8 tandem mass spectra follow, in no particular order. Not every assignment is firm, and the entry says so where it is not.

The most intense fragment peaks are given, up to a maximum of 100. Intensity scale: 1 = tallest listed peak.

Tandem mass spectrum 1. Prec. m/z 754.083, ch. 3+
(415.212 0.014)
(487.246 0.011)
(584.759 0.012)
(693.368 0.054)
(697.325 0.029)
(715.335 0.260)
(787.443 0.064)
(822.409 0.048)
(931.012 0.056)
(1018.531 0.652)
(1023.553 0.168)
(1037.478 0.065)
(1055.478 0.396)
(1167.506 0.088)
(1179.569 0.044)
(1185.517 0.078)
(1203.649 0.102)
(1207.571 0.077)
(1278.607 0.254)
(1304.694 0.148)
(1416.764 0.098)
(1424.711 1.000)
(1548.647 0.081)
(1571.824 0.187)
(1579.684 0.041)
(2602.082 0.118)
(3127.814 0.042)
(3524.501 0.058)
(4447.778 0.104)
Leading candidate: LTGQSSIGVITGKPVEFGGSLGR
Chance of being right: 0.90
Competing matches: none found
Modified residues: none
Assignments: 693.368 is y7; 822.409 is y8; 1018.531 is y10; 1203.649 is y12; 1304.694 is y13; 787.443 is y16++; 931.012 is y19++; 1023.553 is y21++; 487.246 is b5

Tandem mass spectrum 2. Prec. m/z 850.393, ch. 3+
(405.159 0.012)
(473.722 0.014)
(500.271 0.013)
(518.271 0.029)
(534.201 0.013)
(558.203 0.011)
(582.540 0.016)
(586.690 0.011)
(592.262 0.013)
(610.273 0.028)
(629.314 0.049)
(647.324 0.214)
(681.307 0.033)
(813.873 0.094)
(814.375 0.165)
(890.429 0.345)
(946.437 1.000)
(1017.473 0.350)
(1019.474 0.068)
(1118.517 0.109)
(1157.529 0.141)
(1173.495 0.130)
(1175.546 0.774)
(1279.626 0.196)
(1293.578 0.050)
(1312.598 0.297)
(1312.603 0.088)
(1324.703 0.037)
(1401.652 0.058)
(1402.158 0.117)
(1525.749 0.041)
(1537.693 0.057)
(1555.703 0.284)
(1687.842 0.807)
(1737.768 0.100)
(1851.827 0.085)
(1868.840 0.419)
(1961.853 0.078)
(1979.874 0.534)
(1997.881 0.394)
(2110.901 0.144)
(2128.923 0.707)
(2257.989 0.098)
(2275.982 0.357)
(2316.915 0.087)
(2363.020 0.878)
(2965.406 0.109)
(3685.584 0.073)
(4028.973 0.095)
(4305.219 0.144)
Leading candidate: GISFM[Oxidation]ENQAGWHGTAPSDEELEK
Chance of being right: 0.90
Competing matches: none found
Modified residues: oxidation on M5
Organism: Clostridioides difficile
Assignments: 647.324 is y5; 946.437 is y8; 473.722 is y8++; 1017.473 is y9; 1118.517 is y10; 1175.546 is y11; 1312.603 is y12; 1555.703 is y14; 813.873 is y15++; 1868.840 is y17; 1997.881 is y18; 500.271 is y4-H2O; 629.314 is y5-H2O; 1157.529 is y11-H2O; 1537.693 is y14-H2O; 1737.768 is y16-NH3; 1851.827 is y17-NH3; 1979.874 is y18-H2O; 558.203 is internal-PSDEE; 814.375 is y15++ iso1

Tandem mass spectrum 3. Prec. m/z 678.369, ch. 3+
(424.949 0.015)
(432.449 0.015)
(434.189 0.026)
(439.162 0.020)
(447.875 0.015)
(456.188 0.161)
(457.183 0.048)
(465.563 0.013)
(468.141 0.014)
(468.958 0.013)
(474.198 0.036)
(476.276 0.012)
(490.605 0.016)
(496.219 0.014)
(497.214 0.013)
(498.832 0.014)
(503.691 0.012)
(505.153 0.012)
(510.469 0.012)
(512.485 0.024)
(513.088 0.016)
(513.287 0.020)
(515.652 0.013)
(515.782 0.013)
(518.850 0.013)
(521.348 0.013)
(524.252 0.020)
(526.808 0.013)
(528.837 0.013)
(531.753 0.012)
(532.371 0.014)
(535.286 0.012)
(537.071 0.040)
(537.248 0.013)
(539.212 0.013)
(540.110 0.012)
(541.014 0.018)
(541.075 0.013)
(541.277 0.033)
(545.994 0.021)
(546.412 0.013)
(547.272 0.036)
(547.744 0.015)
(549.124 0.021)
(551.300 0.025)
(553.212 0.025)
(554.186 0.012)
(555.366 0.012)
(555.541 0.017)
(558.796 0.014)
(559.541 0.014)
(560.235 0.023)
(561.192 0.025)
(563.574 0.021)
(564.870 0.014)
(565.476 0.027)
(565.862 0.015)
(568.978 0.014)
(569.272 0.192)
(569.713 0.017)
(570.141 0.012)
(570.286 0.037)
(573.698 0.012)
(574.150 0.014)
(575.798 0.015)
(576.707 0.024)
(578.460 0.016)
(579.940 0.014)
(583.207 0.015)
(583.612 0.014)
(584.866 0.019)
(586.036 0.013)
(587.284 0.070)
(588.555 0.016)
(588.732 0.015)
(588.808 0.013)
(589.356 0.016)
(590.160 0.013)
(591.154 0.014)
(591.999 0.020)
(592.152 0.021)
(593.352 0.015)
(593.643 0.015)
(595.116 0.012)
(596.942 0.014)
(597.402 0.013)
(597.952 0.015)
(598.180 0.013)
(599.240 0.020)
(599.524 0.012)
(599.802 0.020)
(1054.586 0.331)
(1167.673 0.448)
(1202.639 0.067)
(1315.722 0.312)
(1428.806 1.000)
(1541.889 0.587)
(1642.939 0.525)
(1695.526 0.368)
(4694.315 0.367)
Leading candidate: ENFTLLLTAIRDVIGDDK
Chance of being right: 0.99
Competing matches: none found
Modified residues: none
Organism: Clostridioides difficile
Assignments: 434.189 is y4; 547.272 is y5; 515.782 is y9++; 551.300 is y10++; 1202.639 is y11; 1315.722 is y12; 1428.806 is y13; 1541.889 is y14; 1642.939 is y15; 474.198 is b4-H2O; 587.284 is b5-H2O

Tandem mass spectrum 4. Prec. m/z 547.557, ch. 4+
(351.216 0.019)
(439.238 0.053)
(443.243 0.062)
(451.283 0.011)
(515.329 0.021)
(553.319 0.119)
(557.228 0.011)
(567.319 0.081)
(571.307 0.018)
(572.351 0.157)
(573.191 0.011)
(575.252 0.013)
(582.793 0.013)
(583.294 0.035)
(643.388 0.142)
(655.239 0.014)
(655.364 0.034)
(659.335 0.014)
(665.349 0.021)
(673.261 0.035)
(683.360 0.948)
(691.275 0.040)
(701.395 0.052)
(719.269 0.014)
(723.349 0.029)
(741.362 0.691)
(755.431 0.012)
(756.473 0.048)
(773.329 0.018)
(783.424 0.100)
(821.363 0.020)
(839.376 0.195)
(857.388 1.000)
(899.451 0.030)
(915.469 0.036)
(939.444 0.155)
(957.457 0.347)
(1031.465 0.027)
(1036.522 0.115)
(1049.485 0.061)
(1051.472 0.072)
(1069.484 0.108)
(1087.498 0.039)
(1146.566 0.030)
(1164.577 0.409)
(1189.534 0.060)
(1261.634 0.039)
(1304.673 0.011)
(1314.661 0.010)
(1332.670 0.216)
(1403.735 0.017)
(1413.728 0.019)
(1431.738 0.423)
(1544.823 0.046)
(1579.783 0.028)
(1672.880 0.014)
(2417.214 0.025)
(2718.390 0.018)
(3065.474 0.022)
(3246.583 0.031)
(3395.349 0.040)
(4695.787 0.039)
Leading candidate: GYHIVTHEVGAPAVIAGVQLR
Chance of being right: 0.90
Competing matches: none found
Modified residues: none
Organism: Clostridioides difficile
Assignments: 515.329 is y4; 572.351 is y5; 643.388 is y6; 756.473 is y7; 1036.522 is b9; 1164.577 is b11; 582.793 is b11++; 1261.634 is b12; 1332.670 is b13; 1431.738 is b14; 1544.823 is b15; 1672.880 is b17; 1146.566 is b11-H2O; 1314.661 is b13-H2O; 1413.728 is b14-H2O; 1304.673 is a13; 1403.735 is a14

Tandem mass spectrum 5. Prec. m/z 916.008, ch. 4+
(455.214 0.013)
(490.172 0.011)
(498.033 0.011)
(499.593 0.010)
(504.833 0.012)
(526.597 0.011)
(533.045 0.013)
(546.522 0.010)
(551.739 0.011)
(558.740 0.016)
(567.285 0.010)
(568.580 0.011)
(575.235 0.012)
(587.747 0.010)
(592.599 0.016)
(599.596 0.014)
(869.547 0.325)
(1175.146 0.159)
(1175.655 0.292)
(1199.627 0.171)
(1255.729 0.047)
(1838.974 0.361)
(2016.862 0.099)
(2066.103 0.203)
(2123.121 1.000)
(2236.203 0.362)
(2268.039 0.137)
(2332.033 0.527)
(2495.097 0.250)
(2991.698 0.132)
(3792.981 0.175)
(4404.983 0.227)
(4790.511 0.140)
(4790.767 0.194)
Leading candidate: KLSEGISGEALNILIGNIPLEDEEKEPITANILK
Chance of being right: 0.60
Competing matches: none found
Assignments: 869.547 is y8; 1255.729 is y11; 1838.974 is y16; 2066.103 is y18; 2123.121 is y19; 2236.203 is y20; 1175.146 is y21++; 1199.627 is b12; 455.214 is internal-PLED; 1175.655 is y21++ iso1

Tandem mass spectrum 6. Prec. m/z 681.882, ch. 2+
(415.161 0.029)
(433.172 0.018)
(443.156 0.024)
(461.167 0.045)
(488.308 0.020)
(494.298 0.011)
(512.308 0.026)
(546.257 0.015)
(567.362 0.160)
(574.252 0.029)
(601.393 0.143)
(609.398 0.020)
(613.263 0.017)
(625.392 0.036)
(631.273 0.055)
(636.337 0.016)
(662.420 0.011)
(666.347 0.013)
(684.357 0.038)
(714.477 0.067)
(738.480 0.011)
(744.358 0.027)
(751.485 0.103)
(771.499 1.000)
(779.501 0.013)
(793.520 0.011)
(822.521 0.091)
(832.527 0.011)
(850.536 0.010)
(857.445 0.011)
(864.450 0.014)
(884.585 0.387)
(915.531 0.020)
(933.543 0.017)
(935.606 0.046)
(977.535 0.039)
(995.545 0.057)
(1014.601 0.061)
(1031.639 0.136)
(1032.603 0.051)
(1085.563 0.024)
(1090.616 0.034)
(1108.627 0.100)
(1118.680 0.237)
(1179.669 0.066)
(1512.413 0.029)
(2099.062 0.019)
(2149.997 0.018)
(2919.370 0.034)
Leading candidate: EDSFIGIIDLLK
Chance of being right: 0.99
Competing matches: none found
Modified residues: none
Organism: Clostridioides difficile
Assignments: 488.308 is y4; 601.393 is y5; 714.477 is y6; 771.499 is y7; 884.585 is y8; 1118.680 is y10; 461.167 is b4-H2O; 574.252 is b5-H2O; 631.273 is b6-H2O; 744.358 is b7-H2O; 857.445 is b8-H2O; 1085.563 is b10-H2O

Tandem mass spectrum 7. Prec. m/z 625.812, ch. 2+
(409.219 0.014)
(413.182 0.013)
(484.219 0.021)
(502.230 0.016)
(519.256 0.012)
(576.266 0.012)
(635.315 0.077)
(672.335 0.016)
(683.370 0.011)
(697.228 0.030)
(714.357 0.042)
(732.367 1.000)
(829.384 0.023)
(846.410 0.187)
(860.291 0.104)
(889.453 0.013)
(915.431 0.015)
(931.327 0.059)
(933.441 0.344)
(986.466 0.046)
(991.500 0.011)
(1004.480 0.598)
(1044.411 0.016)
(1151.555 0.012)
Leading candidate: VFASNPPESFR
Chance of being right: 0.99
Competing matches: none found
Modified residues: none
Organism: Clostridioides difficile
Assignments: 409.219 is y3; 635.315 is y5; 732.367 is y6; 846.410 is y7; 933.441 is y8; 1004.480 is y9; 1151.555 is y10; 519.256 is b5; 714.357 is y6-H2O; 829.384 is y7-NH3; 915.431 is y8-H2O; 986.466 is y9-H2O; 502.230 is b5-NH3

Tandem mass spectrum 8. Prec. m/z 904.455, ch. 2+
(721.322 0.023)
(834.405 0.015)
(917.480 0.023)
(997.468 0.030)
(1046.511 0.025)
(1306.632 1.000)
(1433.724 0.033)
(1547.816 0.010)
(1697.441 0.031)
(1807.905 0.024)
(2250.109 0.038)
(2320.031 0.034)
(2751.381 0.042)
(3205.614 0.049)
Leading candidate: MEIKPYESIMIYYK
Chance of being right: 0.90
Competing matches: none found
Modified residues: none
Organism: Clostridioides difficile
Assignments: 917.480 is y7; 1046.511 is y8; 1306.632 is y10; 1547.816 is y12; 1807.905 is parent; 721.322 is internal-PYESIM

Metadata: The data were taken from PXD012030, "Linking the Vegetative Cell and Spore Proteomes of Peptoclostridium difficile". Species of origin: Clostridioides difficile 630. Bead-beating lysis, reduction/alkylation, Lys-C/trypsin digestion, C18 desalting, ZIC-HILIC fractionation into 10 fractions; nanoLC C18 (120 min gradient) on Apex Ultra 7 T FT-ICR, data-dependent MS/MS; 15N metabolic labelling of vegetative cells. Conditions of this sample: strain: 630; method: 15N metabolic labelling; ZIC-HILIC fractionation; nanoLC FT-ICR MS/MS. The peptides come from proteins digested with trypsin.